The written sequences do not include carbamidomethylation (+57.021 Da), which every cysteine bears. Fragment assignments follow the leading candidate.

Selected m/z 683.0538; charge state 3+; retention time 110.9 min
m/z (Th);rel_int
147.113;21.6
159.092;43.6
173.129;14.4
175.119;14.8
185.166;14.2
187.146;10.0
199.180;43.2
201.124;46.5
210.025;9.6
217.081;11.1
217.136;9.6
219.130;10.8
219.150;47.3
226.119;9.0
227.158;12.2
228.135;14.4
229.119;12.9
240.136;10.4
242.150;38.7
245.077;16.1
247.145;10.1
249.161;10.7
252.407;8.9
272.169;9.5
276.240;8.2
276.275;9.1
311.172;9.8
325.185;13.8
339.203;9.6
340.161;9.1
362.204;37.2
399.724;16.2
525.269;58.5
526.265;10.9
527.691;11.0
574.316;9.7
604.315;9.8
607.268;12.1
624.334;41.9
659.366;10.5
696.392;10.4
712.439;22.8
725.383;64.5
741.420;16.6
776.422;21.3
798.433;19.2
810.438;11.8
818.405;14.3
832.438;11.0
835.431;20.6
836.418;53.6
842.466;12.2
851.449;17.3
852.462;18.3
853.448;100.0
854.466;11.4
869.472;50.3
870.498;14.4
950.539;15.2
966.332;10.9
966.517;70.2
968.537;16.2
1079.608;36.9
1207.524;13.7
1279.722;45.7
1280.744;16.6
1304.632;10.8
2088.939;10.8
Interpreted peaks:
- 147.113: y1 +K
- 362.204: y3 +NT
- 525.269: y4 +Y
- 624.334: y5 +V
- 725.383: y6 +T
- 853.448: y7 +Q
- 966.517: y8 +I
- 1079.608: y9 +L
- 228.135: b2 +QV
- 798.433: b7
- 869.472: b8 +A
- 968.537: b9 +V
- 835.431: y7-18
- 836.418: y7-17
- 851.449: b8-18
- 950.539: b9-18
- 173.129: internal-SL-28
- 201.124: internal-SL
- 242.150: internal-LQ
First choice: QVLQSLEAVLIQTVYNTK
ID confidence: almost certain, 99%
Modified residues: none
Chemical formula: C92H155N23O29
Calculated mass: 2046.1361 Da
Protein match: Basement membrane-specific heparan sulfate proteoglycan core protein (HSPG2, P98160)
Taxon: Homo sapiens
Measured neutral mass: 2046.140 Da

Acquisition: The sample derives from Homo sapiens. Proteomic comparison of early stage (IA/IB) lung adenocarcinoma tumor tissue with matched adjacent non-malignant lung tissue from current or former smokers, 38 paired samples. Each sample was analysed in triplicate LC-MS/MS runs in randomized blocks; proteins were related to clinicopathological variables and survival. Fragmentation technique: HCD.